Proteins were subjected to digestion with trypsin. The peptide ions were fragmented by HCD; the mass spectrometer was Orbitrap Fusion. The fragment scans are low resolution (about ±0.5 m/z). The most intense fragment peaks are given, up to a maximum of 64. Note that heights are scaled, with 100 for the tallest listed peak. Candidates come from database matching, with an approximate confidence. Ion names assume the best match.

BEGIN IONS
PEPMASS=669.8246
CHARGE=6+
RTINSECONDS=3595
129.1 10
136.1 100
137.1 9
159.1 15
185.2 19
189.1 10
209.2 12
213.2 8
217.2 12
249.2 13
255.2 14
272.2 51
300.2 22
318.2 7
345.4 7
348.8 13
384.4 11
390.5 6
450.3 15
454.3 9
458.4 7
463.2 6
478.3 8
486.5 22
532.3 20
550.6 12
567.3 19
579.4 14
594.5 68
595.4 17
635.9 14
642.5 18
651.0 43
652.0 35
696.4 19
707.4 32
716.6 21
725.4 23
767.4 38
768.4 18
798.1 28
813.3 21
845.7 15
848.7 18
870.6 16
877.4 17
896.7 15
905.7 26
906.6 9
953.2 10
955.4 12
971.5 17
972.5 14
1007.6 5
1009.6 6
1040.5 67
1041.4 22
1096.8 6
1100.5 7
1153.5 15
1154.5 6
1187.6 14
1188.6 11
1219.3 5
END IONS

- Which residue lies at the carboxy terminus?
  Lysine, written K.

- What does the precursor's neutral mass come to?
  4012.904 Da [(m/z − 1.00728) × 6].

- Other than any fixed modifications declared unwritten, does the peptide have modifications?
  No, none to report.

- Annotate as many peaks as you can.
  y3 = 450.3, y4 = 579.4, y6 = 870.6, y7 = 971.5, y7++ = 486.5, y8 = 1100.5, y9 = 1187.6, y9++ = 594.5, y10++ = 651.0, b2 = 213.2, b4 = 478.3, b17++ = 953.2, b17+++ = 635.9, b18++ = 1009.6, b20++ = 1096.8, b22++ = 1219.3, b22+++ = 813.3, b24+++ = 905.7, y1-H2O = 129.1, a2 = 185.2, b5-NH3 or b10++ = 532.3, y5 or b7 = 707.4, immonium Y = 136.1

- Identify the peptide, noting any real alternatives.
  VLQHAASNKLFEGENEHLSSMNNYLSETYQEFRK, probability 99%

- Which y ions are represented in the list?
  y3, y4, y6, y7, y8, y9 and y10.

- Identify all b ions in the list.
  b2, b4, b17, b18, b20, b22 and b24.

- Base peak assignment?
  m/z 136.1, ion immonium Y, the immonium ion of tyrosine.